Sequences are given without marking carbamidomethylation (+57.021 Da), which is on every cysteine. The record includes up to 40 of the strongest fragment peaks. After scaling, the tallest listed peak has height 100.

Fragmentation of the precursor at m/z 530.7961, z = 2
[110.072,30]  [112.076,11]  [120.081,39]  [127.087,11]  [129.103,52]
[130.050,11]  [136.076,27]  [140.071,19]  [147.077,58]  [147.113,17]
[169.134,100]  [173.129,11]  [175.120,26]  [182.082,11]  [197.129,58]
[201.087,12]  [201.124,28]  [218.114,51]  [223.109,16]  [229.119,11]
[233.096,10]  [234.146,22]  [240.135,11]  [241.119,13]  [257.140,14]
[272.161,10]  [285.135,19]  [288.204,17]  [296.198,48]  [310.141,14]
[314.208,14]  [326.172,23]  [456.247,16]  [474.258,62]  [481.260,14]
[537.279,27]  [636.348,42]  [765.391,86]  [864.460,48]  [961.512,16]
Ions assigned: 169.134 a2, 765.391 y6, 197.129 b2, 864.460 y7, 296.198 b3, 636.348 y5, 201.124 int. VE-CO, 136.076 imm. Y, 537.279 y4, 175.120 y1, 326.172 int. PVE, 961.512 y8, 481.260 y8 2+, 229.119 int. VE
Assignment: VPVEVAYQR, secure, 99%
PTMs: none | Elemental formula: C48H77N13O14 | Calculated monoisotopic mass: 1059.5713 Da | Precursor mass error: +6.0 ppm | Explained intensity: 49% | Protein match: Plectin (PLEC, A0A9L0RSR0) | Taxon: Equus caballus | Neutral mass: 1059.578 Da

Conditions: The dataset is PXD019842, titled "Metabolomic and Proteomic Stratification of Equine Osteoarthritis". Species of origin: Equus caballus. Peptides were produced with trypsin as the protease. Recorded on Q Exactive.